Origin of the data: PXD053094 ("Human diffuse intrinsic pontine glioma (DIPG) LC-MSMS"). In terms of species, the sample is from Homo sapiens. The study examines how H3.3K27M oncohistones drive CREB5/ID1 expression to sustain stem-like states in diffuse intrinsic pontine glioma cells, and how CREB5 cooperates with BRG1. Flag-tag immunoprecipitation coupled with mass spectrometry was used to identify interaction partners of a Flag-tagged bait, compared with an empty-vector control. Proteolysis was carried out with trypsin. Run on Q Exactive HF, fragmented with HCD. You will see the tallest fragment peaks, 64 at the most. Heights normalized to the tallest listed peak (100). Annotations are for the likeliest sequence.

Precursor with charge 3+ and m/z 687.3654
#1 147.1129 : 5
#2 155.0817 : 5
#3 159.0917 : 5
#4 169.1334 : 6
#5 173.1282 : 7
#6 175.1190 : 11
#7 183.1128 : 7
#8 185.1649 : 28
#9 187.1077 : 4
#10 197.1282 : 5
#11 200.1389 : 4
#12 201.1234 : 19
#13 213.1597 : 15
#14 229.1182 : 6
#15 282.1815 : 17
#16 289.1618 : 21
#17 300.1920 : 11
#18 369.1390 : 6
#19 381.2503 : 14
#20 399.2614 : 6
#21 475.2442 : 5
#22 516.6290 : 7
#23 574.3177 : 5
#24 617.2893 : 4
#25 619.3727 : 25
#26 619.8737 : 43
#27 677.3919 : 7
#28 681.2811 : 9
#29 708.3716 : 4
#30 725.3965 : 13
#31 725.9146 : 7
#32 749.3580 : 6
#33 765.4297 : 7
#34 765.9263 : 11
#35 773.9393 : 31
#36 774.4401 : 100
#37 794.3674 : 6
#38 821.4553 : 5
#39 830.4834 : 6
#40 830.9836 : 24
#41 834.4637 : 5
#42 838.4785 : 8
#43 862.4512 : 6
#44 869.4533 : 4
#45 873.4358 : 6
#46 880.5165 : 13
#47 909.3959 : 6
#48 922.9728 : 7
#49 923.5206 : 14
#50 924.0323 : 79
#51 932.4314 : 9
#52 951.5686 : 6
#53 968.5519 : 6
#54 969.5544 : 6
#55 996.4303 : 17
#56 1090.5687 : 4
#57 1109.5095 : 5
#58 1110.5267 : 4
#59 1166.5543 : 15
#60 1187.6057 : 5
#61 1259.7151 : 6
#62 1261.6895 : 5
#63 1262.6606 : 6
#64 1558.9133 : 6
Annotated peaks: {"y1": 147.1129, "y6": 681.2811, "y7": 794.3674, "y8": 909.3959, "y9": 996.4303, "y10": 1109.5095, "b7": 725.3965, "b8": 838.4785, "b9": 951.5686, "y2-17": 187.1077, "y6-64": 617.2893, "y9-64": 932.4314, "b7-17": 708.3716, "b8-17": 821.4553}
Proposed sequence: LQNGLQALLISDLSNM(+15.99)EGK
How sure: 90%
Bond coverage: 8 of 18 | Protein match: Nardilysin (NRDC, O43847) | Species: Homo sapiens | Measured neutral mass: 2059.074 Da | Order not shown by the fragments: L1-A7, S14-G18